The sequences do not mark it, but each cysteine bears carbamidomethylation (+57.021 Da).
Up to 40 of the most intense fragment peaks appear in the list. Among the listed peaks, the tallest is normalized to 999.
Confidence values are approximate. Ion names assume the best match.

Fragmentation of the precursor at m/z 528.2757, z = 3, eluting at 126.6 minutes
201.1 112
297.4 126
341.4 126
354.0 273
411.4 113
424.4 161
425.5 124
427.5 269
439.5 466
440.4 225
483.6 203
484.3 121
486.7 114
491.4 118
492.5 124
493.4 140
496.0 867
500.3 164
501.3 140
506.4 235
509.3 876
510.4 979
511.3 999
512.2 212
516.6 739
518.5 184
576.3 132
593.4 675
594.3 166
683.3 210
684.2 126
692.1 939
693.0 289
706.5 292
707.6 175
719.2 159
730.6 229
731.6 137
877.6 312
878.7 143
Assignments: 506.4 [y(4)+]; 593.4 [y(5)+ +S]; 297.4 [y(5)++]; 706.5 [y(6)+ +L]; 354.0 [y(6)++]; 427.5 [y(7)++ +F]; 692.1 [y(12)++]; 201.1 [b(2)+ +SL]; 730.6 [b(7)+]; 877.6 [b(8)+ +F]; 439.5 [b(8)++]; 496.0 [b(9)++ +L]; 719.2 [b(13)++]; 576.3 [y(5)-NH3+]; 594.3 [y(5)+ M+1]; 707.6 [y(6)+ M+1]; 731.6 [b(7)+ M+1]; 878.7 [b(8)+ M+1]
Interpretation: SLSSLELFLSCAQK (high, 90%)
Elemental formula: C69H115N17O23S; Source protein: Coiled-coil domain-containing protein 91 (CCDC91, Q7Z6B0); Location: 414-427; Observed mass: 1581.805 Da

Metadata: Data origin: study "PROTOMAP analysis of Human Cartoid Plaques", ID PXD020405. organism=Homo sapiens. Sample conditions: material: carotid atherosclerotic plaque tissue; clinical group: carotid atherosclerosis; method: SDS-PAGE in-gel tryptic digest, label-free LC-MS/MS; fraction: gel band 10. Proteolysis was carried out with trypsin. MS2 fragmentation method: CID. Fragment m/z values are accurate only to about 0.5.